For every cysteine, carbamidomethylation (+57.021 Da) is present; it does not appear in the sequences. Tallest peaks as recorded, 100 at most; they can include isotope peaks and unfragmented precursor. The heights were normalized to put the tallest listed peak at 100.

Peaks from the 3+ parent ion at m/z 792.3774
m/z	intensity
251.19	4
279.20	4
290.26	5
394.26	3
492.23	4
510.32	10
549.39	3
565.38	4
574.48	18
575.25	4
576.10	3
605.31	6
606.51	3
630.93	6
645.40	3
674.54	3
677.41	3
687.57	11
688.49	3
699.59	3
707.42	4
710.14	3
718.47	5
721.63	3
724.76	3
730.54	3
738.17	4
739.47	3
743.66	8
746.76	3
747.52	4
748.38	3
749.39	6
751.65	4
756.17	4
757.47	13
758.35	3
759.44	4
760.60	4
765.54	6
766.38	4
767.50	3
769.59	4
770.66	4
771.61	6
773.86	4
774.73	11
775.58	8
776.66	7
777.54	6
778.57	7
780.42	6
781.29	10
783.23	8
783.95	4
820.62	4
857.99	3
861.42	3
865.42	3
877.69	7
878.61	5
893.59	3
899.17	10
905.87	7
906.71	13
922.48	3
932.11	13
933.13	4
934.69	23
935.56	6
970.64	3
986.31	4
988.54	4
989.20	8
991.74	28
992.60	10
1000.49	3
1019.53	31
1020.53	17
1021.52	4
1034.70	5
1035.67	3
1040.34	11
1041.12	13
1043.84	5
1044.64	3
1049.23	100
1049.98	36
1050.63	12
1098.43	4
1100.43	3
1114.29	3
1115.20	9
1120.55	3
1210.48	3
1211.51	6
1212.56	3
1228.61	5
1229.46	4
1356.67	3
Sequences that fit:
#1 FMDNGGCGYLLKPGFLLSDDR [very high]
PTMs: only the fixed ones | Formula: C105H159N27O32S2 | Matched intensity: 41% | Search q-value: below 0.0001 | Neutral mass: 2374.110 Da | Order not shown by the fragments: F1-M2, G5-Y9, F15-L16, S18-D19, D20-R21
Assignments:
y19 2+ 1049.23
y9 1019.53
y18 2+ 991.74
y17 2+ 934.69
y10 2+ 574.48
y9 isotope 1020.53
y19-H2O 2+ or y19-NH3 2+ 1040.34
y12 2+ 687.57
y9 2+ 510.32
y11 2+ 630.93
y5 605.31
b11 1228.61
y2 290.26
b11 isotope 1229.46
a2 251.19
y4 492.23
b2 279.20
b12 1356.67
y7 865.42
y8 922.48
b3 394.26

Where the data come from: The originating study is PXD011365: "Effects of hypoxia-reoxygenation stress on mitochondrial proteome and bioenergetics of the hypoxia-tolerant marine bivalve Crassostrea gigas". Origin (species): Magallana gigas. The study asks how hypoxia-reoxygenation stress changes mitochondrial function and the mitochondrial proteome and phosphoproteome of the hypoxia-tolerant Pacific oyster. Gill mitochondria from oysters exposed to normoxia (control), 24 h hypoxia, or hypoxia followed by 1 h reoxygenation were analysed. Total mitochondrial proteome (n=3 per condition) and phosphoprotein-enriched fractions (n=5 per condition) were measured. The sample: material: gill mitochondria; extract: phosphoprotein-enriched mitochondrial proteins. Enzymatic digestion was performed using trypsin. Fragment masses are of low resolution, good to about 0.5 m/z.